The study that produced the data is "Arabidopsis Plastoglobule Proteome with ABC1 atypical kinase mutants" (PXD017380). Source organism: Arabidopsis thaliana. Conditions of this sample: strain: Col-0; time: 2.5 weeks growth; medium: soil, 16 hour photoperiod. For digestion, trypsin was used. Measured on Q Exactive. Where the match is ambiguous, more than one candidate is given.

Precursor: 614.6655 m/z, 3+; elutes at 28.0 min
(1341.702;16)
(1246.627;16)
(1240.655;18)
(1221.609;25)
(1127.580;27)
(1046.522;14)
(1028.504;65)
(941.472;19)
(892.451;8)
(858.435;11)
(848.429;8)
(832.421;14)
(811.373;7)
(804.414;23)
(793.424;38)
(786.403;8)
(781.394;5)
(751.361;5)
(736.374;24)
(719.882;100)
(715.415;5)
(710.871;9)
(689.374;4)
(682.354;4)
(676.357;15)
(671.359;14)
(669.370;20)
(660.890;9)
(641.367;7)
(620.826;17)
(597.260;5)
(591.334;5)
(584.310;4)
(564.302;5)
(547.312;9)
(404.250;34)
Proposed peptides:
#1 AGKFPTLVSHQESLEAK (prob. 0.99)
Modified residues: none
Chemical formula: C82H132N22O26
Theoretical neutral mass: 1840.9683 Da
Share of listed intensity explained: 64%
Bond coverage: 11 of 16
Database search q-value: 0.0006
Organism: Arabidopsis thaliana
Measured neutral mass: 1840.975 Da
Peak assignments: [(719.882, "y(13)²⁺"), (1028.504, "y(9)"), (793.424, "y(14)²⁺"), (1127.580, "y(10)"), (804.414, "y(7)"), (941.472, "y(8)"), (1240.655, "y(11)"), (620.826, "y(11)²⁺"), (1341.702, "y(12)"), (676.357, "y(6)"), (671.359, "y(12)²⁺"), (547.312, "y(5)"), (710.871, "y(13)-H2O²⁺"), (786.403, "y(7)-H2O"), (848.429, "b(16)²⁺"), (715.415, "b(7)"), (584.310, "b(6)-H2O")]